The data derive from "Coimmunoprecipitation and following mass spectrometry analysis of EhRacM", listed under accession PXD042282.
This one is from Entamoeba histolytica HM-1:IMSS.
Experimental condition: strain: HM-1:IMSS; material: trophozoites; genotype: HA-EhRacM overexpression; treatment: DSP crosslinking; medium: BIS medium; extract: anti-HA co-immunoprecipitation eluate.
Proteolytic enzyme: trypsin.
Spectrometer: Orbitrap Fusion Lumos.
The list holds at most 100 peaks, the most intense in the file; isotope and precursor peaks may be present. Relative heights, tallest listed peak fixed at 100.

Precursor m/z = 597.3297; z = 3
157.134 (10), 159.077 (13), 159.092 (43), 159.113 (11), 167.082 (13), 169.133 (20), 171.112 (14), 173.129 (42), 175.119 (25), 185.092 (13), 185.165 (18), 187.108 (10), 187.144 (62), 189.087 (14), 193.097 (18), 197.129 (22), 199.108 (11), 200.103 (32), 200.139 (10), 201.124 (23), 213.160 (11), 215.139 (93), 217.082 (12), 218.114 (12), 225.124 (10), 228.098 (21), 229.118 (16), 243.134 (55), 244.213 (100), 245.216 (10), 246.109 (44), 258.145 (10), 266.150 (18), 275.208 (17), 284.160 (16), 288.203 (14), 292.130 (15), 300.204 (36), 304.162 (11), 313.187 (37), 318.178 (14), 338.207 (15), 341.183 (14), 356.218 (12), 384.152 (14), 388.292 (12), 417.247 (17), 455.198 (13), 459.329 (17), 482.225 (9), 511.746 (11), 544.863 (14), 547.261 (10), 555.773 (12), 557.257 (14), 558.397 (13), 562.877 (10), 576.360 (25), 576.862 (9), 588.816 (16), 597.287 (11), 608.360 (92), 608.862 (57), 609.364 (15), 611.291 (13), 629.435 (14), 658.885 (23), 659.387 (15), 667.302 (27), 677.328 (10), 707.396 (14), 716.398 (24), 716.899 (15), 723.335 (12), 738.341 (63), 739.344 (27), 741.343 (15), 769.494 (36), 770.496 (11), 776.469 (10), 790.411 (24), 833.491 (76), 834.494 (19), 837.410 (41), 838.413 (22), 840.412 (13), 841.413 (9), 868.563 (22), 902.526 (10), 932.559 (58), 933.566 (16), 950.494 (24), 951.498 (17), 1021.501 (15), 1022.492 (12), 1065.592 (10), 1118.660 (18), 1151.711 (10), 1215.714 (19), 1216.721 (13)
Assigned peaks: 608.36 y_12++, 833.49 y_8, 932.56 y_9, 608.86 y_12++ M+1, 246.11 b_3, 769.49 y_8-CH4SO, 576.36 y_12-CH4SO++, 716.40 y_14++, 658.89 y_13++, 868.56 y_9-CH4SO, 228.10 b_3-H2O, 1215.71 y_12, 834.49 y_8 M+1, 266.15 int PSV-H2O, 1118.66 y_11, 459.33 y_4, 417.25 y_8++, 275.21 y_2, 933.57 y_9 M+1, 284.16 int PSV, 716.90 y_14++ M+1, 609.36 y_12++ M+2, 659.39 y_13++ M+1, 741.34 b_8-H2O, 341.18 b_4-H2O, 629.44 y_6, 707.40 y_14-H2O++, 557.26 b_6-H2O, 1216.72 y_12 M+1, 840.41 b_9-H2O, 558.40 y_5, 388.29 y_3, 218.11 a_3, 770.50 y_8-CH4SO M+1, 776.47 y_7, 1151.71 y_12-CH4SO, 841.41 b_9-H2O M+1, 576.86 y_12-CH4SO++ M+1
Candidate: SGTIDTPSVVGM[Oxidation]AVALKK
ID confidence: 0.99
PTMs: oxidation on M12 | Elemental formula: C77H136N20O26S | Calculated mass: 1788.9655 Da | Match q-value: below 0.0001 | Precursor neutral mass: 1788.967 Da | Residues whose order the peaks leave open: S1-T3, S8-V9
Looks chimeric with: EIIVASFDGNK, charge 2, m/z 596.81; its peaks: 243.13 b_2, 318.18 y_3, 356.22 b_3, 667.30 y_6, 738.34 y_7, 837.41 y_8, 950.49 y_9